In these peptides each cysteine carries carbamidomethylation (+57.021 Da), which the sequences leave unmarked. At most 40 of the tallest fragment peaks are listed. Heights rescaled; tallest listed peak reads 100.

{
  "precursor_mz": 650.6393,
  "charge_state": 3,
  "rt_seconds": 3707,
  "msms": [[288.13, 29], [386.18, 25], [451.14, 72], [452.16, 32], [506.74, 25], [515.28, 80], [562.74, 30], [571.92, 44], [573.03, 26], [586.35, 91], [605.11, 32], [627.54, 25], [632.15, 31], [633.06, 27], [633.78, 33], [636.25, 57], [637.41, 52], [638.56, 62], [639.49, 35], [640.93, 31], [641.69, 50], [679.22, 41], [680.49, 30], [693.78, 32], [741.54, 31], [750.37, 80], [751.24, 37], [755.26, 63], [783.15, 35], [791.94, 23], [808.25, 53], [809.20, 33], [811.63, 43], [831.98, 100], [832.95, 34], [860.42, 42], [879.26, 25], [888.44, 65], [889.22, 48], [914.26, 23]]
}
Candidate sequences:
1. HVAETMNMDLEDLYIR, almost certain, 99%
Calculated monoisotopic mass: 1948.9023 Da
Backbone bonds with an ion: 10 of 15
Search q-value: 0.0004
Order not fixed by the main ion series: H1-M6
Ion assignments:
  288.13 y2
  451.14 y3
  515.28 b9²⁺
  562.74 b10-H2O²⁺
  571.92 b10²⁺
  627.54 b11-H2O²⁺ or b11-NH3²⁺
  636.25 b11²⁺
  641.69 y10²⁺
  679.22 y5
  693.78 b12²⁺
  750.37 b13²⁺
  783.15 b7
  808.25 y6
  809.20 y6 M+1
  831.98 b14²⁺
  879.26 b15-H2O²⁺
  888.44 b15²⁺
  914.26 b8

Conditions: The sample was digested using trypsin. The experiment used CID for fragmentation. Fragments were measured at unit resolution, so match them within 0.5 m/z.